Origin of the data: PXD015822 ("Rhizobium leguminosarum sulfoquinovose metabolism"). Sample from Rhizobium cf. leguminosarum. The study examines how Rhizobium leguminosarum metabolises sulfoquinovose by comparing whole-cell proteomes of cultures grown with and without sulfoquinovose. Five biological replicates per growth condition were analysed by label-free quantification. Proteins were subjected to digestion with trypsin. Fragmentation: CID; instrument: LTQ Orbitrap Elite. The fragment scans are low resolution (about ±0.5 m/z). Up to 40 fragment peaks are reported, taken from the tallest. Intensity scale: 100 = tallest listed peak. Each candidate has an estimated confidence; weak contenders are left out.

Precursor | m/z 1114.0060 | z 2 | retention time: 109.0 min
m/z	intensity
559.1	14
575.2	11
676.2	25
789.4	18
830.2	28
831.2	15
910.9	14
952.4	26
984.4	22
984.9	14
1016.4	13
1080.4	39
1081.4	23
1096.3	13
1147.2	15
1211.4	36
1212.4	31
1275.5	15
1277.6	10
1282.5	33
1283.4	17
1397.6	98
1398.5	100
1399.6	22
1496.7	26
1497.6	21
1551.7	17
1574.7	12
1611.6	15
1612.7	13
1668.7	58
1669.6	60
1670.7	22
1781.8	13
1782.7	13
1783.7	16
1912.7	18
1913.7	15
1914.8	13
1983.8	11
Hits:
- GSDWLGDVDAMQYLTMEAPK: firm, 99%
PTMs: none
Calculated mass: 2225.9973 Da
Share of listed intensity explained: 88%
Bond coverage: 16 of 19
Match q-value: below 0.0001
Residues whose order the peaks leave open: G1-D3, P19-K20
Marked peaks: 575.2 is y5, 676.2 is y6, 789.4 is y7, 952.4 is y8, 1080.4 is y9, 1211.4 is y10, 1282.5 is y11, 1397.6 is y12, 1496.7 is y13, 1611.6 is y14, 1668.7 is y15, 1781.8 is y16, 984.4 is y17^2+, 559.1 is b5, 830.2 is b8, 1016.4 is b10, 1147.2 is b11, 1275.5 is b12, 1551.7 is b14, 1783.7 is b16, 1912.7 is b17, 1983.8 is b18, 831.2 is b8 M+1, 1081.4 is y9 M+1, 1212.4 is y10 M+1, 1283.4 is y11 M+1, 1398.5 is y12 M+1, 1497.6 is y13 M+1, 1612.7 is y14 M+1, 1669.6 is y15 M+1, 1782.7 is y16 M+1, 1913.7 is b17 M+1